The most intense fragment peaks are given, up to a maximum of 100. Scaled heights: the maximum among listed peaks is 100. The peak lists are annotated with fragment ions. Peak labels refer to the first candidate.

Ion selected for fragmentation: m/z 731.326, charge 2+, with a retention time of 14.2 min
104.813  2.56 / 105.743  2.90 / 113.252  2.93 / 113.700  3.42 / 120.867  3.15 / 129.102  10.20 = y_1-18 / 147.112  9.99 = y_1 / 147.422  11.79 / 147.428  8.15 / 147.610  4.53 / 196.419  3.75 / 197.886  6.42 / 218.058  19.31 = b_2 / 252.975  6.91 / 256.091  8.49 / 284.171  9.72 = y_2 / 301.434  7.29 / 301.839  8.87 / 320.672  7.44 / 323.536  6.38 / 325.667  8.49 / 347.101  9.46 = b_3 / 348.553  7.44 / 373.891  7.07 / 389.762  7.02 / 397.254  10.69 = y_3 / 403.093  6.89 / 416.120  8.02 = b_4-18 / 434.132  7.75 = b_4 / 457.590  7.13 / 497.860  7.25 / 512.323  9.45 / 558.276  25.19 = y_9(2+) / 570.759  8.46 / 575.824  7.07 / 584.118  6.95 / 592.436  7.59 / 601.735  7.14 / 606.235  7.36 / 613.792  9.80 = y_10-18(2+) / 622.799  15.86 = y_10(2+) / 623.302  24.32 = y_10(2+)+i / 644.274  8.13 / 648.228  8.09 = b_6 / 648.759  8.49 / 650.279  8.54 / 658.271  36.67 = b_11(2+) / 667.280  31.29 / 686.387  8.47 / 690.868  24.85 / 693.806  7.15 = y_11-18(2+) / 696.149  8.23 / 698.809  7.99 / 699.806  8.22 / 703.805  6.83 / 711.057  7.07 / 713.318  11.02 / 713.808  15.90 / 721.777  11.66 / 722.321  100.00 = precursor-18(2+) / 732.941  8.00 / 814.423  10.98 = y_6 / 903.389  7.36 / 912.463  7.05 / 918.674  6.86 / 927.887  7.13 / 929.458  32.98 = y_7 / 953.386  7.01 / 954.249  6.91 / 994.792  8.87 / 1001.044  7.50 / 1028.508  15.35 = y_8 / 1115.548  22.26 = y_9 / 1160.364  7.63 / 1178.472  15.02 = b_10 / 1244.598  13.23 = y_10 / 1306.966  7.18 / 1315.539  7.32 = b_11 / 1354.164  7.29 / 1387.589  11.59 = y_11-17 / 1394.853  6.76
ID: GC[Carbamidomethyl]ESVDEC[Carbamidomethyl]KLHK (confidence 99%)
Mods: carbamidomethylation on C2 and carbamidomethylation on C8
Calculated monoisotopic mass: 1460.6388 Da
Bonds covered: 8 of 11
Precursor neutral mass: 1460.637 Da
Order taken from the database: G1-C2, E7-K9

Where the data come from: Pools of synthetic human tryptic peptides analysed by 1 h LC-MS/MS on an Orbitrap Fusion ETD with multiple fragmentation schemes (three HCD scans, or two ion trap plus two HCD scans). Sample details: run type: standard. Dissociation method: HCD. Sample: chemically synthesised peptides.